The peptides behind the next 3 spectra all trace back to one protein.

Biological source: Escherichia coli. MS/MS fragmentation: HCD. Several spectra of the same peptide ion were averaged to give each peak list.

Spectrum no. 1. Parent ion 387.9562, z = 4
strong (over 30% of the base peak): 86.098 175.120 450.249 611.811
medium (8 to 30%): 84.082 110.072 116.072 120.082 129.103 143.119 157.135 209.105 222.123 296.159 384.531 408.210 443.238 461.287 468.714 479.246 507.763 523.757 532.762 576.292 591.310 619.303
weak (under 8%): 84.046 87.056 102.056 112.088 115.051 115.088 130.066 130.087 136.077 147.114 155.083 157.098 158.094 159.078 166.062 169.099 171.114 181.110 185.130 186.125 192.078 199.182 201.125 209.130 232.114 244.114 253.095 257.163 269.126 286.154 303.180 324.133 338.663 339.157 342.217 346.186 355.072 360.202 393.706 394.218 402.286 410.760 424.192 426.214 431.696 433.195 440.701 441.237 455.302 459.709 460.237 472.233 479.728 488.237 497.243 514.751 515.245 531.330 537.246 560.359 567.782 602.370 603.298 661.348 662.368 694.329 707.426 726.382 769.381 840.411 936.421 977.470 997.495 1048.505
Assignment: IGGVAHDLPRGWDR (confidence 0.99)
Assignments:
- 86.10: immonium L/I
- 87.06: GG-CO internal
- 110.07: immonium H
- 112.09: immonium R-NH3
- 115.05: GG internal
- 129.10: GV-CO internal
- 143.12: a2
- 157.10: GV internal
- 158.09: y1-NH3
- 171.11: b2
- 175.12: y1
- 181.11: AH-CO internal
- 209.11: AH internal
- 244.11: GW internal
- 253.10: HD internal
- 324.13: AHD internal
- 384.53: y9+++
- 393.71: y6++
- 408.21: y10+++
- 441.24: y11+++
- 450.25: y7++
- 460.24: y12+++
- 479.25: y13+++
- 507.76: y8++
- 515.25: y4-H2O
- 567.78: y9-NH3++
- 576.29: y9++
- 603.30: y10-NH3++
- 611.81: y10++
- 661.35: y11++
- 769.38: y6-NH3
- 997.50: y8-NH3

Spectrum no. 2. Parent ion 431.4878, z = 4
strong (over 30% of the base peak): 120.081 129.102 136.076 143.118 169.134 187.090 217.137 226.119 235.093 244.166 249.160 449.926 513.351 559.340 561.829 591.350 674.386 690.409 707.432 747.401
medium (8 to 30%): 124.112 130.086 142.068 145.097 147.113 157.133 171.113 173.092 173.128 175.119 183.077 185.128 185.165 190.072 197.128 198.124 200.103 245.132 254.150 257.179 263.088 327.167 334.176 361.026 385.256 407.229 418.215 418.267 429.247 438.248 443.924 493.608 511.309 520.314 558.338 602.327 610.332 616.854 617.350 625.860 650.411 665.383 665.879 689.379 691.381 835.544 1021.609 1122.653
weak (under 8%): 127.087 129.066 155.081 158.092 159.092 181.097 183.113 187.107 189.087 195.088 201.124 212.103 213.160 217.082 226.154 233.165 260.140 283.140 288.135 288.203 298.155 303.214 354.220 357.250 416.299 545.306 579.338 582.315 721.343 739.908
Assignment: IMMPQTWKGHPLRK (confidence 0.99)
Assignments:
- 129.10: y1-H2O
- 130.09: y1-NH3
- 147.11: y1
- 159.09: immonium W
- 217.14: a2
- 245.13: b2
- 257.18: y4++
- 303.21: y2
- 327.17: PQT internal
- 354.22: y6++
- 416.30: y3
- 418.27: y7++
- 449.93: y11+++
- 493.61: y12+++
- 511.31: y8++
- 513.35: y4
- 561.83: y9++
- 616.85: y10-H2O++
- 617.35: y10-NH3++
- 625.86: y10++
- 650.41: y5
- 665.38: y11-H2O++
- 665.88: y11-NH3++
- 674.39: y11++
- 690.41: y6-NH3
- 707.43: y6
- 739.91: y12++
- 1021.61: y8
- 1122.65: y9

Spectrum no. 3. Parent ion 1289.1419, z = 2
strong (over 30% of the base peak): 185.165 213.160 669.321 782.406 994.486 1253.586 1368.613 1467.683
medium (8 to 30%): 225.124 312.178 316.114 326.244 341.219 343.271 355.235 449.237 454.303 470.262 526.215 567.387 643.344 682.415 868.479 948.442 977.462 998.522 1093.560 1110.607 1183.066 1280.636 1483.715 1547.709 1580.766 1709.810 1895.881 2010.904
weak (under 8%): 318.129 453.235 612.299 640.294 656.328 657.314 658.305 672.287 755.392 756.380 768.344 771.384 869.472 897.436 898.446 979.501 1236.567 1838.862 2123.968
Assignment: IVLQLDGEEIVDC(+57.02)VPDIGYHHR (confidence 0.99)
Assignments:
- 185.17: a2
- 213.16: b2
- 312.18: y2
- 316.11: GEE internal
- 326.24: b3
- 341.22: VLQ internal
- 355.24: LQL internal
- 449.24: y3
- 454.30: b4
- 470.26: LQLD internal
- 567.39: b5
- 612.30: y4
- 669.32: y5
- 682.42: b6
- 782.41: y6
- 868.48: b8
- 869.47: b8 13C
- 897.44: y7
- 898.45: y7 13C
- 948.44: y16++
- 977.46: y8-NH3
- 994.49: y8
- 1093.56: y9
- 1110.61: b10
- 1183.07: y20++
- 1236.57: y10-NH3
- 1253.59: y10
- 1280.64: precursor-NH3++
- 1368.61: y11
- 1467.68: y12
- 1580.77: y13
- 1709.81: y14
- 1838.86: y15
- 1895.88: y16
- 2010.90: y17
- 2123.97: y18

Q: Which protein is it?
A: NADH-quinone oxidoreductase subunit C/D (nuoC, P33599).

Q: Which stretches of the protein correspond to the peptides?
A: IMMPQTWKGHPLRK (154-167), IVLQLDGEEIVDCVPDIGYHHR (229-250), IGGVAHDLPRGWDR (361-374).

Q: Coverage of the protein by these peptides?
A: 8% of the protein: 50 of 596 residues.